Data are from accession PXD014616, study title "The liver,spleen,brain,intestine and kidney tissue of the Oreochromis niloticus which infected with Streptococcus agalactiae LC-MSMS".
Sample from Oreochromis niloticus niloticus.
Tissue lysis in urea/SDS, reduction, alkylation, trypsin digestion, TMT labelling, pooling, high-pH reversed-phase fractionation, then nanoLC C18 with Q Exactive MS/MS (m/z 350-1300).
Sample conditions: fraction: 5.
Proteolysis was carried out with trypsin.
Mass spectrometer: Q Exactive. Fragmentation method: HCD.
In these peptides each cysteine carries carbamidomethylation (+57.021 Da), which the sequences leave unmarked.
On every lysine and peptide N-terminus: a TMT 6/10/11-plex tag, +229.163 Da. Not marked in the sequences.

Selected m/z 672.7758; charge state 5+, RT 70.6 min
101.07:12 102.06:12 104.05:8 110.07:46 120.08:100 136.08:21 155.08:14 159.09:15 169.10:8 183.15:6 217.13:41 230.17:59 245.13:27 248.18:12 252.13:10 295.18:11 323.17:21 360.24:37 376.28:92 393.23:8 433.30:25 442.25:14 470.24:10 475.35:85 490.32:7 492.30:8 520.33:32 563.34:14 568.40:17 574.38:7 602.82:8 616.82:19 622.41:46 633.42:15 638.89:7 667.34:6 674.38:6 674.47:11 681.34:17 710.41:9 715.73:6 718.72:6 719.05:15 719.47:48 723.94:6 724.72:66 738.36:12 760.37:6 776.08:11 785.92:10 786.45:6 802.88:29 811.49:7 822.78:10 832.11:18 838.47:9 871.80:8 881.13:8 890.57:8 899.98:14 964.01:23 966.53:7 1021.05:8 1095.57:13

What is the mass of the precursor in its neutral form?
3358.843 Da, found by subtracting 1.00728 from the m/z and multiplying the difference by 5.

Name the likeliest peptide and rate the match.
YVAFQQEHENEPLKPGPAFPFVK (secure)

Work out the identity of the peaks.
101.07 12 Q immonium
102.06 12 E immonium
104.05 8 ?
110.07 46 H immonium
120.08 100 F immonium
136.08 21 Y immonium
155.08 14 internal PG
159.09 15 ?
169.10 8 internal PA
183.15 6 ?
217.13 41 internal FP-28
230.17 59 whole tag
245.13 27 internal FP
248.18 12 ?
252.13 10 internal PGP
295.18 11 ?
323.17 21 internal PGPA
360.24 37 y4^2
376.28 92 y1
393.23 8 b1
433.30 25 ?
442.25 14 ?
470.24 10 internal PGPAF
475.35 85 y2
490.32 7 ?
492.30 8 b2
520.33 32 ?
563.34 14 b3
568.40 17 internal PLK
574.38 7 ?
602.82 8 ?
616.82 19 b8^2
622.41 46 y3
633.42 15 ?
638.89 7 ?
667.34 6 ?
674.38 6 ?
674.47 11 ?
681.34 17 b9^2
710.41 9 b4
715.73 6 ?
718.72 6 ?
719.05 15 ?
719.47 48 y4
723.94 6 ?
724.72 66 b14^3
738.36 12 b10^2
760.37 6 ?
776.08 11 b16^3
785.92 10 ?
786.45 6 ?
802.88 29 b11^2
811.49 7 ?
822.78 10 ?
832.11 18 b18^3
838.47 9 b5
871.80 8 ?
881.13 8 b19^3
890.57 8 ?
899.98 14 ?
964.01 23 ?
966.53 7 b6
1021.05 8 ?
1095.57 13 b7

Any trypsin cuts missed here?
Missed cleavages: none.

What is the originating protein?
5'-nucleotidase, cytosolic IB b (nt5c1bb, I3JEX0), residues 74 to 96.

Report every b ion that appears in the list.
b1, b2, b3, b4, b5, b6, b7, b8, b9, b10, b11, b14, b16, b18 and b19.

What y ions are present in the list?
y1, y2, y3 and y4.